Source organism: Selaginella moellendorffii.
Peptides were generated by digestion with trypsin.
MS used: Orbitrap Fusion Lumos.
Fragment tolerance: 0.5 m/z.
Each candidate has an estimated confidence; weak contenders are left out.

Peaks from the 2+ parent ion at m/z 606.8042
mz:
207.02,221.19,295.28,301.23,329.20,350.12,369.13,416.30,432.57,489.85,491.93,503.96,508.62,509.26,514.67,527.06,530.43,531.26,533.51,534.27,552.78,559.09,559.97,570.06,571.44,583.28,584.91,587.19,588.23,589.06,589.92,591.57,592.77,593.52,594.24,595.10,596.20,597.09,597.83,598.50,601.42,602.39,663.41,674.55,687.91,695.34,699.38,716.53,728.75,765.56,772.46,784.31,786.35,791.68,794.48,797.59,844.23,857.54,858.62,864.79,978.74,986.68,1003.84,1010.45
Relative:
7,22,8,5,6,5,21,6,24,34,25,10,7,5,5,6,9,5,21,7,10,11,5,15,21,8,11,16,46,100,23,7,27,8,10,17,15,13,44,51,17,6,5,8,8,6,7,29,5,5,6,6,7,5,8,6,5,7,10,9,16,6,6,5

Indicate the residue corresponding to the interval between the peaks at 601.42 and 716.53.
Gap 115.11: aspartate (D), residue mass 115.03.

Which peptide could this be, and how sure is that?
  FSDFDANLKR (99%)

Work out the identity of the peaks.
[(597.83, "parent-H2O++"), (489.85, "y8++"), (716.53, "y6"), (432.57, "y7++"), (533.51, "y9++"), (601.42, "y5"), (978.74, "y8"), (594.24, "b5-H2O"), (530.43, "y4"), (699.38, "y6-NH3"), (602.39, "y5 isotope"), (797.59, "b7"), (416.30, "y3")]